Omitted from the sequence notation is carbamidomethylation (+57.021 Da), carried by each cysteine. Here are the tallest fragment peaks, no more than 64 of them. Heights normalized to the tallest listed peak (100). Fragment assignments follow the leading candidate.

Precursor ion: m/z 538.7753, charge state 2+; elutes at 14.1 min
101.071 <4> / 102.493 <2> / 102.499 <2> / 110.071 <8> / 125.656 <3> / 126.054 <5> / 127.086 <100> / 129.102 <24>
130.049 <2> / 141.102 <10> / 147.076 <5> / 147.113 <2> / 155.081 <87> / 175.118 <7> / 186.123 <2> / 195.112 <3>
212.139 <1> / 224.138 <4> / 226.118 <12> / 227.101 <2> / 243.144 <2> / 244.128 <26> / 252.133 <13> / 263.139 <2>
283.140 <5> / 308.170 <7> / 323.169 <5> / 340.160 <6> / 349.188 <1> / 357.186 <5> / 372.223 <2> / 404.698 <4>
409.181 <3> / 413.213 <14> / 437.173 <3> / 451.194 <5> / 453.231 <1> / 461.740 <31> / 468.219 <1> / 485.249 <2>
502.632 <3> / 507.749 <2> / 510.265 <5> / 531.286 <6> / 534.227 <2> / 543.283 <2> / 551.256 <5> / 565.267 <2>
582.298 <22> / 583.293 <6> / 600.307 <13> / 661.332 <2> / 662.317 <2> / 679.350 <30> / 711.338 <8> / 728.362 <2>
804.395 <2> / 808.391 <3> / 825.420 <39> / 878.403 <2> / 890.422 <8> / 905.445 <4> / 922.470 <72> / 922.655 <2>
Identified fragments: y(1) = 175.118, y(5) = 543.283, y(6) = 600.307, y(7) = 728.362, y(8) = 825.420, y(8)++ = 413.213, b(2) = 195.112, b(3) = 252.133, b(4) = 349.188, y(5)-H2O++ = 263.139, y(6)-H2O = 582.298, y(7)-NH3 = 711.338, y(8)-NH3 = 808.391, y(8)-NH3++ = 404.698, a(3) = 224.138, internal GPQ = 283.140, internal GPQG = 340.160, immonium Q = 101.071
Rank 1: PPGPQGDPGVR
Match confidence: near certain
Runners-up: none in contention
Mods: none | Calculated monoisotopic mass: 1075.5411 Da | Mass error: -4.6 ppm | Share of listed intensity explained: 23% | Cleavages seen: 6 of 10 | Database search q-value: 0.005 | Source protein: Collagen alpha-1(VII) chain (COL7A1, Q02388) | Species: Homo sapiens | Precursor neutral mass: 1075.536 Da | Stretches of unproven order: D7-V10

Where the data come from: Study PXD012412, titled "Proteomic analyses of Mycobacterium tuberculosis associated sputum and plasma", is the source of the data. Species in the dataset: Mycobacterium tuberculosis and Homo sapiens. Recorded for this sample: extract: FASP tryptic digest. The peptides come from proteins digested with trypsin. Run on Q Exactive, fragmented with HCD.